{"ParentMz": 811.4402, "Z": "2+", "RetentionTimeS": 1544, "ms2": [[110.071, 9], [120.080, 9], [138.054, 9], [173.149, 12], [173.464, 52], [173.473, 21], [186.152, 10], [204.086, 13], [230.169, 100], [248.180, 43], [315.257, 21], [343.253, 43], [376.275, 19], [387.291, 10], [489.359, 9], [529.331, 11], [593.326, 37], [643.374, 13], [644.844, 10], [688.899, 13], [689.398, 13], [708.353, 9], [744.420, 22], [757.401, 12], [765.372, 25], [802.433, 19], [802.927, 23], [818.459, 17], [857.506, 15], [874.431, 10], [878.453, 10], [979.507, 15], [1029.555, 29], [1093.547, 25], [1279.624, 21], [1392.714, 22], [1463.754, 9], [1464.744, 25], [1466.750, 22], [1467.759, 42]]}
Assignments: 230.169: cleaved tag, 343.253: b1, 765.372: y4, 1093.547: y7, 802.927: prec-NH3(2+), 744.420: b4, 1279.624: y8, 315.257: a1, 802.433: prec-H2O(2+), 376.275: y1, 979.507: y6, 857.506: b5, 643.374: b3, 529.331: b2, 878.453: y5, 708.353: y3
Interpretation: [TMT6plex]-LWNTLGD[Carbamidomethyl]C[Carbamidomethyl]K[TMT6plex]
Confidence: fairly confident
Elemental formula: C66[13C]8H118N16[15N]2O20S
Theoretical neutral mass: 1620.8700 Da
Matched intensity: 46%
Cleavages seen: 7 of 8
Protein: Putative guanine nucleotide-binding protein (CTHT_0047160, G0S9U0)
Species: Chaetomium thermophilum
Precursor neutral mass: 1620.866 Da

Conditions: The sample was taken from Thermochaetoides thermophila. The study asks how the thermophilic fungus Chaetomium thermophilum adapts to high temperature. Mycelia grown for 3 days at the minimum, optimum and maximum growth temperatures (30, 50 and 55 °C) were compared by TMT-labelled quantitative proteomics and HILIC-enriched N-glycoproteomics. enzyme=trypsin. The measurements used Q Exactive Plus as the mass spectrometer and HCD for fragmentation.